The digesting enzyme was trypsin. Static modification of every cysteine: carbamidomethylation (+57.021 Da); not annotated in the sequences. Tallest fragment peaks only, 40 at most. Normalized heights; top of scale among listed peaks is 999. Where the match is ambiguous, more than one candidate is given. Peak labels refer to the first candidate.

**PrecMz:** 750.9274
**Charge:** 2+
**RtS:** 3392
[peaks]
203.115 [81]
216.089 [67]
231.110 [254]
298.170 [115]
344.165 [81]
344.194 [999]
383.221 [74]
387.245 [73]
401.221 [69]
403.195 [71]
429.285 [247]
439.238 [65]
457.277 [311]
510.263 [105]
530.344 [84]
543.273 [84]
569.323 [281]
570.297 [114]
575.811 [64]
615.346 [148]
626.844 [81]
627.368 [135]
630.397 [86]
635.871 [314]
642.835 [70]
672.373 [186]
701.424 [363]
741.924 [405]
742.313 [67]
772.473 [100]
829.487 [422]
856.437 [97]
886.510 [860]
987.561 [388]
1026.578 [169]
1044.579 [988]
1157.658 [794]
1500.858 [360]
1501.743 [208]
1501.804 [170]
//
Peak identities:
- 630.397: y6
- 701.424: y7
- 772.473: y8
- 829.487: y9
- 886.510: y10
- 987.561: y11
- 1044.579: y12
- 1157.658: y13
- 635.871: y14(2+)
- 344.194: b3
- 457.277: b4
- 615.346: b6
- 672.373: b7
- 1026.578: y12-H2O
- 627.368: y14-NH3(2+)
- 429.285: a4
- 741.924: p-H2O(2+)
- 1500.858: p
Matches:
* MVLIGTGGAATAIAVR: high, 99%
Modified residues: none
Formula: C65H117N19O19S
Calculated monoisotopic mass: 1499.8494 Da
Matched intensity: 75%
Backbone bonds with an ion: 9 of 15
Order not shown by the fragments: M1-V2, T11-R16